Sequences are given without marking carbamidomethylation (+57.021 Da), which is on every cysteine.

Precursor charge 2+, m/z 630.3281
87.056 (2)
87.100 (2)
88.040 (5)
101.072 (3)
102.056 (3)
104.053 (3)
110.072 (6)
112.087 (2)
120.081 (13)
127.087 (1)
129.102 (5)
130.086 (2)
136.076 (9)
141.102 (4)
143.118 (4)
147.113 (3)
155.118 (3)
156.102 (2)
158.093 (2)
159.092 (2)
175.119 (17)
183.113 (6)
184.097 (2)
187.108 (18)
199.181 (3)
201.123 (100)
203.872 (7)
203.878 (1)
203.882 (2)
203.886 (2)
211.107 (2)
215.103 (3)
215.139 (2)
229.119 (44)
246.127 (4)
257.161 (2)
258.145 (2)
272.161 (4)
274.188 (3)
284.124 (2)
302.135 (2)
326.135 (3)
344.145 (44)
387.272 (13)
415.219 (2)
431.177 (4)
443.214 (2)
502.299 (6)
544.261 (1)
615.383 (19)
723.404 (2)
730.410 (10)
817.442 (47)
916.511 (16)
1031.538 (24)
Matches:
1) DLDVSDIDLVR (prob. 0.99)
Modified residues: none; Formula: C53H90N14O21; Bond coverage: 9 of 10; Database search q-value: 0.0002; Observed mass: 1258.642 Da
What each peak is: y1 at 175.119, y2 at 274.188, y3 at 387.272, y4 at 502.299, y5 at 615.383, y6 at 730.410, y7 at 817.442, y8 at 916.511, y9 at 1031.538, b2 at 229.119, b3 at 344.145, b4 at 443.214, y1-NH3 at 158.093, y2-NH3 at 257.161, b2-H2O at 211.107, b3-H2O at 326.135, a1 at 88.040, a2 at 201.123, a4 at 415.219, int. VS at 187.108, int. DV at 215.103, int. DVS-H2O at 284.124, int. DVS at 302.135, int. SDID at 431.177, imm(R-NH3) at 112.087

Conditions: Proteolysis: trypsin. For these measurements the instrument was Q Exactive.